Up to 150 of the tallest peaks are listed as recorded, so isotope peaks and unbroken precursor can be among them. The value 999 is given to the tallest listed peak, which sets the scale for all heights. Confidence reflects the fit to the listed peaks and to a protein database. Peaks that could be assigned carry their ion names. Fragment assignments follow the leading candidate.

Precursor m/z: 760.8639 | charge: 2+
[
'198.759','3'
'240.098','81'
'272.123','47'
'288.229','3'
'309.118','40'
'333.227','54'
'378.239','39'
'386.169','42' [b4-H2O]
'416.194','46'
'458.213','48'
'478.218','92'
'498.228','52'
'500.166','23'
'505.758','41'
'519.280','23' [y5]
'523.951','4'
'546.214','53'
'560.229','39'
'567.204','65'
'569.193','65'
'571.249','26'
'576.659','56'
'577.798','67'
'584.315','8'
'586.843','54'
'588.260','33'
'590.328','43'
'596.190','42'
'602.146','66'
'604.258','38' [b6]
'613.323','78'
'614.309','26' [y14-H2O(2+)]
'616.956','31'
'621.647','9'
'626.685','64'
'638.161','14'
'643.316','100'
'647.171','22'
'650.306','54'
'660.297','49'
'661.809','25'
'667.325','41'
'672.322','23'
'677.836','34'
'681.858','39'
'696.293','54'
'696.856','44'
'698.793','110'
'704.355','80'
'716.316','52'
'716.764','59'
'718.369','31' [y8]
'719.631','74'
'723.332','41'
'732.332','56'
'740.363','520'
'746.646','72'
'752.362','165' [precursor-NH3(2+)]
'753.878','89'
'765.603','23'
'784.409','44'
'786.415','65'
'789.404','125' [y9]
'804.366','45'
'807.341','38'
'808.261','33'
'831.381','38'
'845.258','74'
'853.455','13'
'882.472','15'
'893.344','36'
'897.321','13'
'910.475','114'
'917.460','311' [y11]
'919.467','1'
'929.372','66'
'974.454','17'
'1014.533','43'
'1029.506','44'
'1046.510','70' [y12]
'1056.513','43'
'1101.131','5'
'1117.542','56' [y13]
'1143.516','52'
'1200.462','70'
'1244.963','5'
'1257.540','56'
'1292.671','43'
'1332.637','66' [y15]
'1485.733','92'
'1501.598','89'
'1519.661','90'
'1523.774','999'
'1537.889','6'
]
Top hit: STSQAEGAAGAAAATEK - good
Mods: none; Chemical formula: C60H101N19O27; Theoretical neutral mass: 1519.7114 Da; Precursor mass error: +1.2 ppm; Cleavages seen: 7 of 16; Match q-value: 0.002; Protein match: Protein FAM83H (FAM83H, Q6ZRV2); Residues: 689-705; Measured neutral mass: 1519.713 Da; Residues the ladder does not order: S1-T2, S3-Q4, G7-A8, G10-A12, A13-K17

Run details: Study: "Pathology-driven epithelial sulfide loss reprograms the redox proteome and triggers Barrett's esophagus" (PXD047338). organism=Homo sapiens. Recorded for this sample: material: esophageal biopsy. Protease used: trypsin. Acquisition instrument: timsTOF Pro 2.